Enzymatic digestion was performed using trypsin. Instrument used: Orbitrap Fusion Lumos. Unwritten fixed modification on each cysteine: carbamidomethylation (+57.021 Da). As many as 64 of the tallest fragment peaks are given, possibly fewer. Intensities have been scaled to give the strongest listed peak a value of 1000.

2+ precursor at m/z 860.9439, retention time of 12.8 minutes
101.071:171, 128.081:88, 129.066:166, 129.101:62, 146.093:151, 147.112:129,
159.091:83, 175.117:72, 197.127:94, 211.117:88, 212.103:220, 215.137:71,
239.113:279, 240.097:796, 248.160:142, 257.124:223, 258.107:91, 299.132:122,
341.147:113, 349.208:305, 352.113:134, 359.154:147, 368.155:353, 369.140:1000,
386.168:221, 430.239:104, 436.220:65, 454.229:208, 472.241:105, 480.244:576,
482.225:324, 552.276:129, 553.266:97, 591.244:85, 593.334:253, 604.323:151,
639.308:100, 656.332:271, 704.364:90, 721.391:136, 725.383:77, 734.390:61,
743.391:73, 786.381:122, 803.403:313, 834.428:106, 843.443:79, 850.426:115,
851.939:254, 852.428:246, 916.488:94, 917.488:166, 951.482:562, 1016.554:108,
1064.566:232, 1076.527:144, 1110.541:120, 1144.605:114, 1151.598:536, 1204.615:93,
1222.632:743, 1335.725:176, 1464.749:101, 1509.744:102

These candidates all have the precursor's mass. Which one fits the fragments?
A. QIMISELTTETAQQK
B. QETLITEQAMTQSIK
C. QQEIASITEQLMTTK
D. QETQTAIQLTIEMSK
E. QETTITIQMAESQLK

It's C: QQEIASITEQLMTTK. Count the b and y ions that match: 3 for A, 4 for B, 15 for C, 3 for D and 4 for E.

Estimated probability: 0.99
Identified fragments: 101.071 = a1, 129.101 = y1-H2O, 147.112 = y1, 197.127 = internal-IT-H2O, 215.137 = internal-IT, 239.113 = b2-H2O, 240.097 = b2-NH3, 248.160 = y2, 257.124 = b2, 258.107 = internal-QE, 341.147 = internal-TEQ-H2O, 349.208 = y3, 359.154 = internal-TEQ, 368.155 = b3-H2O, 369.140 = b3-NH3, 386.168 = b3, 472.241 = internal-ITEQ, 480.244 = y4, 482.225 = b4-NH3, 552.276 = b5-H2O, 553.266 = b5-NH3, 593.334 = y5, 639.308 = b6-H2O, 704.364 = y6-NH3, 721.391 = y6, 850.426 = y7, 851.939 = precursor-H2O++, 852.428 = precursor-NH3++, 951.482 = y8, 1064.566 = y9, 1110.541 = b10-H2O, 1151.598 = y10, 1204.615 = y11-H2O, 1222.632 = y11, 1335.725 = y12, 1464.749 = y13